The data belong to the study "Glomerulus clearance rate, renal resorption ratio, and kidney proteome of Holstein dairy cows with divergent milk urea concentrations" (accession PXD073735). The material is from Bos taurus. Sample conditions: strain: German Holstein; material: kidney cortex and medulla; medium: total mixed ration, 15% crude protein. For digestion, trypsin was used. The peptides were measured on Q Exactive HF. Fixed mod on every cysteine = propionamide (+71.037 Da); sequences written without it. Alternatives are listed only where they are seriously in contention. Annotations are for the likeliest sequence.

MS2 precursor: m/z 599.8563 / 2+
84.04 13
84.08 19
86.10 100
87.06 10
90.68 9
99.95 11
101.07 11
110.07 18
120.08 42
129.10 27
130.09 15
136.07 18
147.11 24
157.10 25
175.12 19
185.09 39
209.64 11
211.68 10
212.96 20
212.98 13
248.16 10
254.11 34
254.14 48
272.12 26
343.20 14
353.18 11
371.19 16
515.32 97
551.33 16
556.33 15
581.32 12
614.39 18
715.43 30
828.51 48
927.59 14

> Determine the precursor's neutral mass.
1197.698 Da, found by subtracting 1.00728 from the m/z and multiplying the difference by 2.

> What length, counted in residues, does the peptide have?
12 residues.

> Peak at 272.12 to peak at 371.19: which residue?
Taking the difference yields 99.07, in agreement with valine (V), residue mass 99.07.

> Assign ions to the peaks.
86.10 (imm L/I) | 515.32 (y5) | 828.51 (y8) | 185.09 (b2) | 254.11 (b3-H2O) | 715.43 (y7) | 129.10 (y1-H2O) | 272.12 (b3) | 157.10 (a2) | 147.11 (y1) | 84.08 (imm K-NH3) | 614.39 (y6) | 371.19 (b4) | 130.09 (y1-NH3) | 556.33 (y11++) | 343.20 (a4) | 927.59 (y9) | 353.18 (b4-H2O) | 248.16 (y2)

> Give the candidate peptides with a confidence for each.
SPSVLTVPGLTK, confident

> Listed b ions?
b2, b3 and b4.

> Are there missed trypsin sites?
None present.